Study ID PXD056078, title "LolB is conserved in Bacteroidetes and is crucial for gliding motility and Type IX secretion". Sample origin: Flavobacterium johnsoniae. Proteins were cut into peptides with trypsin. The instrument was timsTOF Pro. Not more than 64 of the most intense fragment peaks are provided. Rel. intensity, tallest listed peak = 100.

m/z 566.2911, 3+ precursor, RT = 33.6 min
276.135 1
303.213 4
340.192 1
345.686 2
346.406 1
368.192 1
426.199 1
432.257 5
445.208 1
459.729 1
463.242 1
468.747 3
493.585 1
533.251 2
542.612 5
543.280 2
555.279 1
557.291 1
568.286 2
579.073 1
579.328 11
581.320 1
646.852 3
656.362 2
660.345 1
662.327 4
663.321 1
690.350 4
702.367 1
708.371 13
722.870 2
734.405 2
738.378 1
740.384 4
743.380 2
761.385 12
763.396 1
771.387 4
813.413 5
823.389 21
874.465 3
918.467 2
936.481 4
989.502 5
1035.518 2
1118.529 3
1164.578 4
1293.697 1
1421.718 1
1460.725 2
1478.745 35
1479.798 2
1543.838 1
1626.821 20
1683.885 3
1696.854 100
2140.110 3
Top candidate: AFGEKEVLDEFEKR
Posterior probability: 99%
Molecular formula: C76H117N19O25 | Calculated monoisotopic mass: 1695.8468 Da | Intensity explained: 79% | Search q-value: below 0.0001 | Observed mass: 1695.851 Da
Interpreted peaks: parent (1696.854), y12 (1478.745), y6 (823.389), y5 (708.371), b7 (761.385), y4 (579.328), y13^3 (542.612), y3 (432.257), b9 (989.502), y13^2 (813.413), y7 (936.481), b6 (662.327), y5-H2O (690.350), y9 (1164.578), y2 (303.213), y7^2 (468.747), y10^2 (646.852), b10 (1118.529), b8 (874.465), b7-H2O (743.380), y7-H2O (918.467), y12-H2O (1460.725), y5-H2O^2 (345.686), y11 (1421.718), b3 (276.135), y11-H2O^2 (702.367), y7-H2O^2 (459.729), y12^3 (493.585)